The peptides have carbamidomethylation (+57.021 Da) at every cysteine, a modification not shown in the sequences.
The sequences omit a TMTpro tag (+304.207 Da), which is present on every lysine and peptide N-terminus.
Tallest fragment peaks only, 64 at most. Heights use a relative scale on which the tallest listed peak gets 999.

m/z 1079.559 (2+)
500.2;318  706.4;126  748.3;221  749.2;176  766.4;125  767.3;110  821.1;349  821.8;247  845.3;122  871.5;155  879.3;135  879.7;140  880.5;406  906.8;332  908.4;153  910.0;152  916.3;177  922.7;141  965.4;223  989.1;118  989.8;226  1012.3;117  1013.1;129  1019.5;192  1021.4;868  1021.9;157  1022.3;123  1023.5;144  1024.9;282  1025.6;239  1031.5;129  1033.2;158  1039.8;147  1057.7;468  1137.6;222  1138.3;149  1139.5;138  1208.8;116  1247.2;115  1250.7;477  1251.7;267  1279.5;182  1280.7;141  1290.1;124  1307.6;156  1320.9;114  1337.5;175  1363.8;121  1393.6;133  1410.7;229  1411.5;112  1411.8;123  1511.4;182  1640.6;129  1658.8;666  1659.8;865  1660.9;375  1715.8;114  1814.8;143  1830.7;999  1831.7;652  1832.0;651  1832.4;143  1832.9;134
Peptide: YNLAIEELCTFGDPIV, 99%
Molecular formula: C92[13C]7H153N19[15N]2O30S; Matched intensity: 36%; Backbone bonds with an ion: 8 of 15; Species: Macaca mulatta
Identified fragments: 500.2 y(5); 748.3 y(7); 766.4 b(4); 908.4 y(8); 1021.4 y(9); 1137.6 b(7); 1250.7 b(8); 1251.7 b(8) M+1; 1279.5 y(11); 1393.6 b(9)-NH3; 1410.7 b(9); 1658.8 b(11); 1715.8 b(12); 1830.7 b(13); 1831.7 b(13) M+1

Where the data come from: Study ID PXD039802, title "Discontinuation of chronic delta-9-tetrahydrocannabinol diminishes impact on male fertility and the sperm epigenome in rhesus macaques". Sample: Macaca mulatta. Experimental condition: run type: fraction series; material: seminal fluid; mixed conditions: pre-THC, moderate THC, heavy THC and post-discontinuation samples plus pooled reference. Digested with trypsin. These spectra were measured on Orbitrap Fusion. MS2 resolution: low (0.5 m/z tolerance).